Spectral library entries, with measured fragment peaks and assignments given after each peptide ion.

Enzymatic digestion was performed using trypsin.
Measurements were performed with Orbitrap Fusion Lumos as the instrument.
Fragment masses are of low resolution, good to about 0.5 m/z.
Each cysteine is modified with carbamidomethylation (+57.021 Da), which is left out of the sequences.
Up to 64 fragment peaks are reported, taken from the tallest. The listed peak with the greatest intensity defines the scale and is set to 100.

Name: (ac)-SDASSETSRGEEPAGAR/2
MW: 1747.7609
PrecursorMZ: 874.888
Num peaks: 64
175.13 5 y1
227.17 2
286.20 2
316.12 5 b3
385.26 2 b4-H2O
403.31 3 b4
454.27 5 y5-NH3
471.32 30 y5
515.33 2
565.99 11 y11++
582.36 2 y6-H2O
600.35 12 y6
620.56 1
630.38 2 y12++
673.66 2
678.40 2
699.64 2
708.36 2
717.51 3 y14++
720.34 2 b7
729.46 3 y7
738.20 1
743.86 5
753.07 100 y15++
757.80 1
769.63 2
786.44 17 y8
789.21 2
792.63 1
794.72 2
801.75 4
810.40 3 y16++
813.21 3
822.58 2
833.97 3
838.42 3
843.69 1
844.68 3
853.09 13
857.08 10
860.16 7
866.22 64 prec-H2O++
925.55 4 y9-NH3
963.42 6 b9
1012.54 7 y10-NH3
1020.48 2 b10
1034.52 3
1113.62 9 y11-NH3
1121.53 3 a11
1131.59 2 b11-H2O
1149.52 17 b11
1224.64 1
1242.59 6 y12-NH3
1250.60 8 a12
1260.51 3 b12-H2O
1278.55 48 b12
1311.65 2
1329.71 9 y13-NH3
1416.70 7 y14-NH3
1446.67 6 b14
1503.76 3 b15
1546.72 7 a16
1574.70 13 b16
1592.73 6
Chance of being right: 99%